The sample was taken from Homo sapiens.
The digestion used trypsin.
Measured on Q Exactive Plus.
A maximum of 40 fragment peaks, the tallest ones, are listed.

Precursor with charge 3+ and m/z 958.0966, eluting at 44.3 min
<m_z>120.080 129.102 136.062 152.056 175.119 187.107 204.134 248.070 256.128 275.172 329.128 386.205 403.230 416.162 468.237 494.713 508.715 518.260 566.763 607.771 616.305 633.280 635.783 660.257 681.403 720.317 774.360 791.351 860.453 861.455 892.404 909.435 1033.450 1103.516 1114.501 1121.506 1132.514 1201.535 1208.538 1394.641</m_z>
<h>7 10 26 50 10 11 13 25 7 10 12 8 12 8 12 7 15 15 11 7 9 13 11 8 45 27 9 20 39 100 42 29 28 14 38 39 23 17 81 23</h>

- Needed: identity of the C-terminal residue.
  Lysine, written K.

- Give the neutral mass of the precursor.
  Taking the proton mass 1.00728 off the m/z and then multiplying by 3 gives 2871.268 Da.

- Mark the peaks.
  - 129.102: y1-H2O
- 187.107: y2-NH3
- 204.134: y2
- 248.070: SC(cam) internal
- 275.172: y3
- 386.205: y4-NH3
- 403.230: y4
- 468.237: b8-H3PO4 2+
- 508.715: b8-NH3 2+
- 518.260: y5
- 566.763: b9 2+
- 633.280: y6
- 660.257: b5-H2O
- 720.317: y7
- 791.351: y8
- 892.404: y9
- 1033.450: b8
- 1114.501: b9-H2O
- 1121.506: y11
- 1132.514: b9
- 1201.535: b10-H2O
- 1208.538: y12
- 1394.641: y14

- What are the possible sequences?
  {"ERS(ph)PQQNIVSC(cam)VSVSTQTASDDQAGK": "99%"}

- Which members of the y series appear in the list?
  y2, y3, y4, y5, y6, y7, y8, y9, y11, y12 and y14.